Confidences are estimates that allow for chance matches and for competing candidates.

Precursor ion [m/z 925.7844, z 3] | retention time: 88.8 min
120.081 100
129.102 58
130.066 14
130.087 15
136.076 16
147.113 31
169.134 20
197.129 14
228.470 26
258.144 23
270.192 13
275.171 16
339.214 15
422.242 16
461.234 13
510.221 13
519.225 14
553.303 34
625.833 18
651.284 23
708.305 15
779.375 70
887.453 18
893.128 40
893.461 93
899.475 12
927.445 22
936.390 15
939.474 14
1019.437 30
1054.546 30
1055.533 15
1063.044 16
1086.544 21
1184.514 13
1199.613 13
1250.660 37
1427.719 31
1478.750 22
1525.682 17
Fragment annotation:
120.081,immonium F
129.102,y1-18
130.087,y1-17
147.113,y1
169.134,internal PV-28
197.129,internal PV
258.144,y2-17
270.192,b2
275.171,y2
339.214,b3-98
422.242,y3
510.221,b9-18^2+
519.225,b9^2+
553.303,b5-98
625.833,y10^2+
651.284,b5
708.305,b6
779.375,y6
893.128,precursor-98^3+
893.461,precursor-98^3+ iso1
936.390,b8
939.474,b9-98
1019.437,b9-18
1054.546,y8
1063.044,y19^2+
1086.544,b10-98
1184.514,b10
1199.613,b11-98
1250.660,y10
1427.719,b14-98
1478.750,y13
1525.682,b14
Possible identities:
  RLS(ph)VDGPMTFLGGNPVKFPEMFQK [98%]
Modified residues: phosphorylation on S3
Precursor error: -0.4 ppm
Explained intensity: 87%
Bonds covered: 13 of 23
Protein's organism: Homo sapiens
Order not fixed by the main ion series: R1-L2, S3-D5, P7-M8, G12-N14, P15-V16, K17-F18, P19-M21

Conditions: Taxonomy: Homo sapiens. Experimental condition: strain: HEK-293T; material: nuclear extract; extract: mNeonGreen-Trap immunoprecipitation. The digesting enzyme was trypsin. Run on Orbitrap Exploris 480, fragmented with HCD.